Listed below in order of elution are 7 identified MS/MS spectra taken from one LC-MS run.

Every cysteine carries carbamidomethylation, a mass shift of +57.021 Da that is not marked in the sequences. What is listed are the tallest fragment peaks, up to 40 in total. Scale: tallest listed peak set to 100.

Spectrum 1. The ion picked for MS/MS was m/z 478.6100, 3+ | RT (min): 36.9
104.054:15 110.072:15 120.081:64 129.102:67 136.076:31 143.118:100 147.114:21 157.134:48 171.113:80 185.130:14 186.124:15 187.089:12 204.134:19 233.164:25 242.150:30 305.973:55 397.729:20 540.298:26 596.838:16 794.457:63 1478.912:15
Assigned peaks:
mz,ion
147.114,y1
204.134,y2
794.457,y7
397.729,y7++
540.298,y10++
596.838,y11++
171.113,b2
242.150,b3
129.102,y1-H2O
186.124,y2-H2O
143.118,a2
157.134,int. AL-CO
185.130,int. AL
110.072,imm H
Ranking: {"VAALGLDPDKHLGK": 0.90}
Calculated monoisotopic mass: 1432.8038 Da
Bonds covered: 6 of 13
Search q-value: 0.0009

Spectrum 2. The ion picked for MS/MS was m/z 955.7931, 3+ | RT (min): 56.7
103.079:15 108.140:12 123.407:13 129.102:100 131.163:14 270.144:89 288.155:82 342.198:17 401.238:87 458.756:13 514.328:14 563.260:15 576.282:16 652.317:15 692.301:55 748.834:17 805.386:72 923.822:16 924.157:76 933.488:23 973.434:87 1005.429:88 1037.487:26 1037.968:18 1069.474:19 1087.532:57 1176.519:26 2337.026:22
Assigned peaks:
mz,ion
563.260,y4
692.301,y5
805.386,y6
933.488,y7
576.282,y9++
748.834,y12++
1005.429,y16++
1069.474,y17++
1176.519,y19++
288.155,b3
401.238,b4
514.328,b5
1087.532,b19++
973.434,y16-CH4SO++
270.144,b3-H2O
Ranking: {"SSILLDVKPWDDETDM[Oxidation]AKLEECVR": 0.90}
Calculated monoisotopic mass: 2864.3572 Da
Bonds covered: 11 of 23
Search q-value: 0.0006

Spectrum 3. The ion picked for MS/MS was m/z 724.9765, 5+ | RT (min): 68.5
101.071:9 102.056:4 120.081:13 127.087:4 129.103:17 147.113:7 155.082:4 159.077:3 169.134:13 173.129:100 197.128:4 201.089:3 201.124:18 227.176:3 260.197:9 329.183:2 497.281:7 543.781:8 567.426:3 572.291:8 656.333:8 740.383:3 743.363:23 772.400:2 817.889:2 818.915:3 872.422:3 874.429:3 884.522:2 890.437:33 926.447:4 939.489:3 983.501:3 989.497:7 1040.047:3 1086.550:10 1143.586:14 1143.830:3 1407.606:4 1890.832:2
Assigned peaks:
mz,ion
147.113,y1
260.197,y2
656.333,y6
743.363,y7
890.437,y8
989.497,y9
1086.550,y10
543.781,y10++
1143.586,y11
572.291,y11++
772.400,y15++
201.124,b2
329.183,b3
926.447,b17++
129.103,y1-H2O
872.422,y8-H2O
740.383,b7-NH3
173.129,a2
127.087,int. GP-CO
155.082,int. GP
159.077,int. SA
169.134,int. PV-CO
197.128,int. PV
227.176,int. IL
101.071,imm Q
102.056,imm E
120.081,imm F
Ranking: {"SLQSDILHDADSNDLKVIIISAEGPVFSSGHDLK": 0.90}
Calculated monoisotopic mass: 3619.8370 Da
Bonds covered: 12 of 33
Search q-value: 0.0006

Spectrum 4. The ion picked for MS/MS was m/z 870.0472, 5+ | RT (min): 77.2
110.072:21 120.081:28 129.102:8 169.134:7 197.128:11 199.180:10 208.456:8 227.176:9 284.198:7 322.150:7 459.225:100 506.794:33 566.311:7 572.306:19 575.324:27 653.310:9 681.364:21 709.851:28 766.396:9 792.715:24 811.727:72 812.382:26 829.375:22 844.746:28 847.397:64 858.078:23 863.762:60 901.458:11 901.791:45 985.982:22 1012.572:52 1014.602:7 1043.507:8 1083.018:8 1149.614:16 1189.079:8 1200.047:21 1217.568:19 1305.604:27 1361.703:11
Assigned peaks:
mz,ion
1012.572,y8
506.794,y8++
575.324,y9++
1361.703,y11
681.364,y11++
792.715,y20+++
811.727,y21+++
844.746,y22+++
863.762,y23+++
901.458,y24+++
847.397,b8
1043.507,b10
1305.604,b12
129.102,y1-H2O
566.311,y9-H2O++
829.375,b8-H2O
169.134,int. PV-CO
197.128,int. PV
199.180,int. LL-CO
227.176,int. LL
284.198,int. ILG
459.225,int. PVFD
572.306,int. PVFDL
110.072,imm H
120.081,imm F
Ranking: {"QAFQGDSIPVFDLLILGVGPDGHTCSLFPDHPLLQEREK": 0.90}
Calculated monoisotopic mass: 4345.1841 Da
Bonds covered: 11 of 38
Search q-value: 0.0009

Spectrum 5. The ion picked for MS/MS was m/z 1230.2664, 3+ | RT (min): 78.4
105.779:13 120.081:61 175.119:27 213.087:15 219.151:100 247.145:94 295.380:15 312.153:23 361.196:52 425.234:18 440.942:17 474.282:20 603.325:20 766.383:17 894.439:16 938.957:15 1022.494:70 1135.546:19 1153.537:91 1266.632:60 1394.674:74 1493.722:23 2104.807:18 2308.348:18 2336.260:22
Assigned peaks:
mz,ion
175.119,y1
361.196,y2
474.282,y3
603.325,y4
766.383,y5
894.439,y6
1022.494,y7
1153.537,y8
1266.632,y9
1394.674,y10
247.145,b2
1135.546,b9
219.151,a2
213.087,int. PD
312.153,int. PDV
120.081,imm F
Ranking: {"FVLDCKDKEPDVLFVGDSMVQLMQQYEIWR": 0.90}
Calculated monoisotopic mass: 3687.7775 Da
Bonds covered: 12 of 29
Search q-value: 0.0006

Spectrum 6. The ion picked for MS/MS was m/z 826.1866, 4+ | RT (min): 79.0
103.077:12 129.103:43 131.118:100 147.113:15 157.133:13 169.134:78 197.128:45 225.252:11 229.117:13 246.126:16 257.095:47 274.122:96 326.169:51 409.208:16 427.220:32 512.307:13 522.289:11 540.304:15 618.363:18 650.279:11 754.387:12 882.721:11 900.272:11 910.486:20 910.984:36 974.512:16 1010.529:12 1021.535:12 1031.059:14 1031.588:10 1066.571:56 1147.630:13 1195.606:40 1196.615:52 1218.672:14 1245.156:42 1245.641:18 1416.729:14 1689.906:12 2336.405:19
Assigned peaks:
mz,ion
147.113,y1
618.363,y6
1147.630,y11
1218.672,y12
910.486,y17++
974.512,y18++
1031.059,y19++
1066.571,y20++
754.387,y21+++
1195.606,y22++
1245.156,y23++
1416.729,y26++
274.122,b2
129.103,y1-H2O
522.289,y10-NH3++
246.126,a2
326.169,int. PVE
910.984,y17++ iso1
Ranking: {"ICPVETLVEEAIQCAEKIASNSKIVVAMAK": 0.90}
Calculated monoisotopic mass: 3300.7132 Da
Bonds covered: 13 of 29
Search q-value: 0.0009

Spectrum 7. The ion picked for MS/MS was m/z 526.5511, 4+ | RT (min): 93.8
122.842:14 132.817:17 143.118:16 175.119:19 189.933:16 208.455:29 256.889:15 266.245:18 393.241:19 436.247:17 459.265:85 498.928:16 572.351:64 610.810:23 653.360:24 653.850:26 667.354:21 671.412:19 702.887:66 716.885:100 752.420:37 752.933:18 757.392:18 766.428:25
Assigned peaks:
mz,ion
175.119,y1
459.265,y4
572.351,y5
671.412,y6
393.241,b3
610.810,b10++
667.354,b11++
716.885,b12++
766.428,b13++
Ranking: {"VRHLEEENRGIVVLGINR": 0.90}
Calculated monoisotopic mass: 2102.1709 Da
Bonds covered: 7 of 17
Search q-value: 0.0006

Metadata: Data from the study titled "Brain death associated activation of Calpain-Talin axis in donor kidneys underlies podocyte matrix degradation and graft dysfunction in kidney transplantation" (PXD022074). Taxonomy: Homo sapiens. Sample conditions: run type: fraction series; material: kidney cortex biopsy, pooled; fraction: gel slice 18. Proteolytic enzyme: trypsin. Acquisition was done on Q Exactive HF.